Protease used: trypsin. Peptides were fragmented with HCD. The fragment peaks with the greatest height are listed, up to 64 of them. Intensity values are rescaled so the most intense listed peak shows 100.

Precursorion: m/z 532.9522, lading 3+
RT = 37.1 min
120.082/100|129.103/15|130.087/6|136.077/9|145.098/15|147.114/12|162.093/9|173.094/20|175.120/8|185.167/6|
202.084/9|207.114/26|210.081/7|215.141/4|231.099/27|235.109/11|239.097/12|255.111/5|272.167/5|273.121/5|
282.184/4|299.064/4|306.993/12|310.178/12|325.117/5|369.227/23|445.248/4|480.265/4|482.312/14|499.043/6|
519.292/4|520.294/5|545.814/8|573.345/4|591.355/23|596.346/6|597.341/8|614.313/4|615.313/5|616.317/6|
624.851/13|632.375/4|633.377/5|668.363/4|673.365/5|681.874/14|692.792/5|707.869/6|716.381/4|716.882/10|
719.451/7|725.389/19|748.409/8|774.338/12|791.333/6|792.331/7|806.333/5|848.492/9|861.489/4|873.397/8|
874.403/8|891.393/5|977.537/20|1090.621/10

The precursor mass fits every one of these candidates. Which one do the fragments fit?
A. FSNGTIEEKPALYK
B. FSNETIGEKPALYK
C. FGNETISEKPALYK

Select A (FSNGTIEEKPALYK). The b and y ion matches total 12 for A, 9 for B and 6 for C.

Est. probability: 0.99
Fragment matches: 120.082 -> Imm-F | 129.103 -> y1-H2O | 130.087 -> y1-NH3 | 136.077 -> Imm-Y | 147.114 -> y1 | 202.084 -> internal SN | 207.114 -> a2 | 215.141 -> internal TI | 235.109 -> b2 | 255.111 -> internal NGT-H2O | 273.121 -> internal NGT | 282.184 -> internal PAL | 310.178 -> y2 | 445.248 -> internal PALY | 480.265 -> y8-H2O^2+ | 545.814 -> y9^2+ | 591.355 -> y5 | 624.851 -> y11^2+ | 673.365 -> y12-NH3^2+ | 681.874 -> y12^2+ | 716.381 -> y13-H2O^2+ | 716.882 -> y13-NH3^2+ | 719.451 -> y6 | 725.389 -> y13^2+ | 848.492 -> y7 | 977.537 -> y8 | 1090.621 -> y9